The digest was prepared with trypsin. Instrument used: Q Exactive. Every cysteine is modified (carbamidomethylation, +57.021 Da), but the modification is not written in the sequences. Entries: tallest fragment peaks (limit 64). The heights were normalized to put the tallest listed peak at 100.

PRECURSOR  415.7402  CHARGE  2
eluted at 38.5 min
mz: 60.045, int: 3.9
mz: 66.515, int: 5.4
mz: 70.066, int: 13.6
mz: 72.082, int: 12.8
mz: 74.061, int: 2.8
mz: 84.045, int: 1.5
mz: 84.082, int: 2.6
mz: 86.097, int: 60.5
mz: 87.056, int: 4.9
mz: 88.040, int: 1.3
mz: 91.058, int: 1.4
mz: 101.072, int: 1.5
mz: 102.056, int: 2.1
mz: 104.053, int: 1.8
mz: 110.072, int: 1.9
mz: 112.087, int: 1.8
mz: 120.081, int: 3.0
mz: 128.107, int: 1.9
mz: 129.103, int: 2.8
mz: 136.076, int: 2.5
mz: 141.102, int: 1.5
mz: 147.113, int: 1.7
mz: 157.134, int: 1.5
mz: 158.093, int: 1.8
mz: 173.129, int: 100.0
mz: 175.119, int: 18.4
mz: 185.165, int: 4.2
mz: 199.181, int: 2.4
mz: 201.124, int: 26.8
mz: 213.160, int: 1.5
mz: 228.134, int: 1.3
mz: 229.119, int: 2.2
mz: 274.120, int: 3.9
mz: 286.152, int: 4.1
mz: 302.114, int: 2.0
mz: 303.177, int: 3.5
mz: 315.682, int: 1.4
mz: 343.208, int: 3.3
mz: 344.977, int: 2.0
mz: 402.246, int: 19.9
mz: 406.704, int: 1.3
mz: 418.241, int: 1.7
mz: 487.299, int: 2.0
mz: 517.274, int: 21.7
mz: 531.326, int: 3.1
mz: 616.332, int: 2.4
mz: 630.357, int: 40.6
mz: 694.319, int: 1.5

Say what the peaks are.
| m/z | ion |
|---|---|
| 175.119 | y1 |
| 303.177 | y2 |
| 402.246 | y3 |
| 517.274 | y4 |
| 630.357 | y5 |
| 315.682 | y5++ |
| 201.124 | b2 |
| 158.093 | y1-NH3 |
| 286.152 | y2-NH3 |
| 60.045 | a1 |
| 173.129 | a2 |
| 228.134 | int. VQ |
| 229.119 | int. LD |
| 72.082 | imm(V) |
| 84.045 | imm(Q-NH3) |
| 86.097 | imm(L/I) |
| 88.040 | imm(D) |
| 101.072 | imm(Q) |
| 112.087 | imm(R-NH3) |

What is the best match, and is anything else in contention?
#1 SLLDVQR (confidence 98%)

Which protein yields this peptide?
Cytoskeleton protein RodZ-like C-terminal domain-containing protein (Pden_1821, A1B324), residues 44 to 50.